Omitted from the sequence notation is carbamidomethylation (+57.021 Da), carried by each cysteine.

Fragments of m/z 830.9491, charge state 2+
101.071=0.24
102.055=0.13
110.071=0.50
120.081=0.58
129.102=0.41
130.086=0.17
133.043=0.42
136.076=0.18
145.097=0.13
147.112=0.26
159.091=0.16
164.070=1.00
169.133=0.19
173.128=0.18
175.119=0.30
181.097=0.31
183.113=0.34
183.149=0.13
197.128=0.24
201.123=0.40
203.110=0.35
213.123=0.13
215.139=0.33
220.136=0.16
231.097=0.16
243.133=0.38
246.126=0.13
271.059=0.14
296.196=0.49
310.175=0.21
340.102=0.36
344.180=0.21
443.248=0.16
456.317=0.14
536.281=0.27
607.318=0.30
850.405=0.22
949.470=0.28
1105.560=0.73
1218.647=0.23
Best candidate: VTLEIGVVNEAPYTR (confidence 99%)
Calculated mass: 1659.8832 Da
Matched intensity: 38%
Bonds covered: 8 of 14
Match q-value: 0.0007
From protein: Desmocollin 2 (Dsc2, D3ZJR7)
Residues: 431-445
Interpreted peaks:
101.071=0.24 unknown
102.055=0.13 immonium E
110.071=0.50 unknown
120.081=0.58 unknown
129.102=0.41 unknown
130.086=0.17 unknown
133.043=0.42 unknown
136.076=0.18 immonium Y
145.097=0.13 unknown
147.112=0.26 unknown
159.091=0.16 unknown
164.070=1.00 unknown
169.133=0.19 unknown
173.128=0.18 a_2
175.119=0.30 y_1
181.097=0.31 unknown
183.113=0.34 b_2-H2O
183.149=0.13 unknown
197.128=0.24 unknown
201.123=0.40 b_2
203.110=0.35 unknown
213.123=0.13 unknown
215.139=0.33 unknown
220.136=0.16 unknown
231.097=0.16 unknown
243.133=0.38 unknown
246.126=0.13 unknown
271.059=0.14 unknown
296.196=0.49 b_3-H2O
310.175=0.21 unknown
340.102=0.36 unknown
344.180=0.21 internal TLE
443.248=0.16 b_4
456.317=0.14 unknown
536.281=0.27 y_4
607.318=0.30 y_5
850.405=0.22 y_7
949.470=0.28 y_8
1105.560=0.73 y_10
1218.647=0.23 y_11

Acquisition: The sample was obtained from Rattus norvegicus. Sample conditions: method: nanoLC-MS/MS, data-dependent acquisition, label-free. Proteolytic enzyme: trypsin.